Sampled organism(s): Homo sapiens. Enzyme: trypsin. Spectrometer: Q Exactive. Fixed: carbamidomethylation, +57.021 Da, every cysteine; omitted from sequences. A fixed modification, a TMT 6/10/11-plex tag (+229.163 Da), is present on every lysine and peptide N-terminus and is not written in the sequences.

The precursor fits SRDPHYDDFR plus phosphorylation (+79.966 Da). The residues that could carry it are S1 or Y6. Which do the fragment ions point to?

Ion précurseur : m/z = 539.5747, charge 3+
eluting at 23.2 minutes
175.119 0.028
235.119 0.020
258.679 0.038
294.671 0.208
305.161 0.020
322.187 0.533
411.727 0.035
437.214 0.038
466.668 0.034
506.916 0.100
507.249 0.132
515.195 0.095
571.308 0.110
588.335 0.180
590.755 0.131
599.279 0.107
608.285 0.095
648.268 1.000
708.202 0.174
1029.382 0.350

Checked against b3++ at 294.671, b3+ at 588.335 and y7+ at 1029.382: Y6 fits, no fit for S1. Site = Y6; peptide = SRDPHY(+79.97)DDFR.

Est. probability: 99%
Interpreted peaks: y1+ (175.12), y2+ (322.19), y3+ (437.21), y6++ (466.67), y7+ (1029.38), y7++ (515.20), b3+ (588.34), b3++ (294.67), b5++ (411.73), b7++ (590.76), b8++ (648.27), y2-NH3+ (305.16), b3-NH3+ (571.31), parent-H3PO4+++ (506.92), int PH (235.12), int PHY(+79.97)DD (708.20), parent-H3PO4+++ isotope (507.25)